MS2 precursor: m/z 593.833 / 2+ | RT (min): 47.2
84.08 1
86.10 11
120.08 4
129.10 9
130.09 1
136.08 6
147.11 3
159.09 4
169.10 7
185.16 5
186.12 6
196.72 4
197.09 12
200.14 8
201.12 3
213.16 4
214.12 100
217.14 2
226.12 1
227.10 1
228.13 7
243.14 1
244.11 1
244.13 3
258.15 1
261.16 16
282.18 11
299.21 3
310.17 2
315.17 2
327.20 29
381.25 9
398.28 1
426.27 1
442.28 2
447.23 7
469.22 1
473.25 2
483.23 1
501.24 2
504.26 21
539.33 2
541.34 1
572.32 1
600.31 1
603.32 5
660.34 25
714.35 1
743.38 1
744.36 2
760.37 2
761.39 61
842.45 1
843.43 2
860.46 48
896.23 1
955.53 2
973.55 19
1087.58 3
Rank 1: VNIVTGVGWNK
Assignment confidence: 0.99
Calculated mass: 1185.6506 Da; Share of listed intensity explained: 87%; Source protein: Beta-glucosidase cel3A (SMACR_05638, A0A8S8ZIP8); Measured neutral mass: 1185.651 Da; Residues whose order the peaks leave open: none
Fragment assignments: immonium K-NH3 = 84.08, immonium L/I = 86.10, y1-H2O = 129.10, y1-NH3 = 130.09, y1 = 147.11, immonium W = 159.09, int. IV-CO = 185.16, a2 = 186.12, b2-NH3 = 197.09, int. NI-CO = 200.14, int. VT = 201.12, int. IV = 213.16, b2 = 214.12, int. NI = 228.13, y2-H2O = 243.14, int. GW = 244.11, y2-NH3 = 244.13, int. VTG = 258.15, y2 = 261.16, a3 = 299.21, b3-NH3 = 310.17, int. TGVG = 315.17, b3 = 327.20, a4 = 398.28, b4 = 426.27, y3 = 447.23, y4 = 504.26, y5 = 603.32, y6 = 660.34, y7-H2O = 743.38, y7-NH3 = 744.36, y7 = 761.39, y8-H2O = 842.45, y8-NH3 = 843.43, y8 = 860.46, y9-H2O = 955.53, y9 = 973.55, y10 = 1087.58

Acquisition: Taxonomy: Sordaria macrospora. Sample details: strain: R19027 (wild type); genotype: wild type; genome: PRJNA391581; material: mycelium; time: 7 days; medium: BMM liquid medium; method: trypsin digestion, pH 8. The proteins underwent trypsin digestion.